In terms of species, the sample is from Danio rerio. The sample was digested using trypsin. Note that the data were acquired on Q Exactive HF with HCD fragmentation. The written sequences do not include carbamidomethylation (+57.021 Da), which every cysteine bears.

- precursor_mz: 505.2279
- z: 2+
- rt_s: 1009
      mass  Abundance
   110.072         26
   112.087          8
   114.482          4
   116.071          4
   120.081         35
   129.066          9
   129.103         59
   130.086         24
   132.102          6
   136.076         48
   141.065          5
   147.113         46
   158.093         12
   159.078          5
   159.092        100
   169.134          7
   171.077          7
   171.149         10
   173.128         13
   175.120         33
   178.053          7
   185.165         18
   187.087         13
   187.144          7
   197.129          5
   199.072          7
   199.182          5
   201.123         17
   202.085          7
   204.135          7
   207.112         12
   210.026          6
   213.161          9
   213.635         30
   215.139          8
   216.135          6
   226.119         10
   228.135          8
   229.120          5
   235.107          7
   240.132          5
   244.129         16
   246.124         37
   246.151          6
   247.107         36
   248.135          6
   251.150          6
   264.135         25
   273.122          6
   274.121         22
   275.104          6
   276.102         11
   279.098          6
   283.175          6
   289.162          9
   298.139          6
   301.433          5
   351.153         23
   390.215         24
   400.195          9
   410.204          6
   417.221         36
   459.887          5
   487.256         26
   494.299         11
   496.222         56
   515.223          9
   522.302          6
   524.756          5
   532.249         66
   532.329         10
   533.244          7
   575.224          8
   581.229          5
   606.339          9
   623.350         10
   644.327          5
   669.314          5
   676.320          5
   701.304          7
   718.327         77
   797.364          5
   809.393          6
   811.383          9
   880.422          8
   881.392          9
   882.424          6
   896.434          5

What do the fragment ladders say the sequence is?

The precursor is at m/z 505.2279, its charge is 2+, and its neutral mass is 1008.441 Da.

y series, read from the C-terminus, beginning at water plus a proton (19.018):
y1 175.120: +156.102 = R
y2 289.162: +114.042 = N
y3 417.221: +128.059 = Q
y4 532.249: +115.028 = D
y5 718.327: +186.078 = W
y6 881.392: +163.065 = Y
What is left from the last y ion to MH+: 128.06 = Q

The peptide matched here is QYWDQNR; its mass is calculated as 1008.441 Da.

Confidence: confident, 99%
Identified fragments:
mz,ion
175.120,y1
289.162,y2
417.221,y3
532.249,y4
718.327,y5
881.392,y6
158.093,y1-NH3
400.195,y3-NH3
515.223,y4-NH3
701.304,y5-NH3
351.153,y5-NH3²⁺
274.121,b2-H2O
275.104,b2-NH3
575.224,b4-H2O
264.135,a2
496.222,precursor-H2O²⁺
112.087,immonium R-NH3
136.076,immonium Y
159.092,immonium W